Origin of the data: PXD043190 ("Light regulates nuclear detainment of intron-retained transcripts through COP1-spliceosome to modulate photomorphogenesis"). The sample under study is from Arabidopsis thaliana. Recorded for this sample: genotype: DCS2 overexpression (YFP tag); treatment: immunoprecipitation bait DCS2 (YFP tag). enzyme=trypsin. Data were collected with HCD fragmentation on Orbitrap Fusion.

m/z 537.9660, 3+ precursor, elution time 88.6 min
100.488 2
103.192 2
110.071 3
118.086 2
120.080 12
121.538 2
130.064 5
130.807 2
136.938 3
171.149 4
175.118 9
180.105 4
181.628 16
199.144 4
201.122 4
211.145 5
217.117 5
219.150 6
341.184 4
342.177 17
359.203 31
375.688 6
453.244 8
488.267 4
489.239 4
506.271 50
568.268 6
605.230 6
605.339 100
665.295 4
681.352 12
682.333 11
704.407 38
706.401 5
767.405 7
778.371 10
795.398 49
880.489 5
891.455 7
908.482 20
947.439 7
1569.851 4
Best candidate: IPINQDNIVVFPSR
Conf.: confident, 99%
Mods: none
Formula: C73H118N20O21
Calculated mass: 1610.8780 Da
Error: -1.2 ppm
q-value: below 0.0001
Observed mass: 1610.876 Da
Annotated peaks: {"F immonium": 120.080, "int. VV-CO": 171.149, "y1": 175.118, "y3++": 180.105, "int. VV": 199.144, "b2": 211.145, "y3-NH3": 342.177, "y3": 359.203, "int. PINQ": 453.244, "y4": 506.271, "int. PINQD": 568.268, "y5": 605.339, "b6": 681.352, "y6": 704.407, "a7": 767.405, "b7-NH3": 778.371, "b7": 795.398, "a8": 880.489, "b8-NH3": 891.455, "b8": 908.482}